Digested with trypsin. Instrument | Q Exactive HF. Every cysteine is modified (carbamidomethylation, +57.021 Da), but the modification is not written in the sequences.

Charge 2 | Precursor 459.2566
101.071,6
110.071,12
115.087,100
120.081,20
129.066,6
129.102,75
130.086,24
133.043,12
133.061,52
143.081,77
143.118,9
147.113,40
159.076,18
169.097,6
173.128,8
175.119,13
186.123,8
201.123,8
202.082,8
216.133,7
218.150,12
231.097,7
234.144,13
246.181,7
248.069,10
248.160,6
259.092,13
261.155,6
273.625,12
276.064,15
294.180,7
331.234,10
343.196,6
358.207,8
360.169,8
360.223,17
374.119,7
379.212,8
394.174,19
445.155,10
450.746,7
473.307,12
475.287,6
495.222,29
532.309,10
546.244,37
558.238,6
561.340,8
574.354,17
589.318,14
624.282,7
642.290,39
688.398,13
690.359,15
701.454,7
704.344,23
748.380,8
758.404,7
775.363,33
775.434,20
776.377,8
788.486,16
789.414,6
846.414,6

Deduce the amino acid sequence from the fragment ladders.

Given a precursor m/z of 459.2566 and a charge of 2+, the neutral mass equals 916.499 Da.

Start at 19.018 (water plus a proton) and follow the y series from the C-terminus:
y1 147.113: +128.095 = K
y2 246.181: +99.068 = V
y3 360.223: +114.042 = N
y4 473.307: +113.084 = L/I
y5 574.354: +101.047 = T
y6 688.398: +114.044 = N
y7 775.434: +87.036 = S
From the end of the y ladder to the whole peptide (MH+): 142.07 = a mass that would fit A + A

Putting the steps together: <gap 142.07>SNTLNVK. This is not a full sequence. Read L as L or I.

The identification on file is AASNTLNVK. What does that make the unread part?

AA weighs 142.074, for the gap of 142.07.
Total: 916.498 Da calculated, 916.499 Da from the precursor.

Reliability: 0.99
Fragment matches:
115.09	a2+
129.10	y1-H2O+
130.09	y1-NH3+
143.08	b2+
147.11	y1+
246.18	y2+
343.20	y3-NH3+
360.22	y3+
379.21	y7-H2O++
450.75	parent-NH3++
473.31	y4+
574.35	y5+
688.40	y6+
758.40	y7-NH3+
775.43	y7+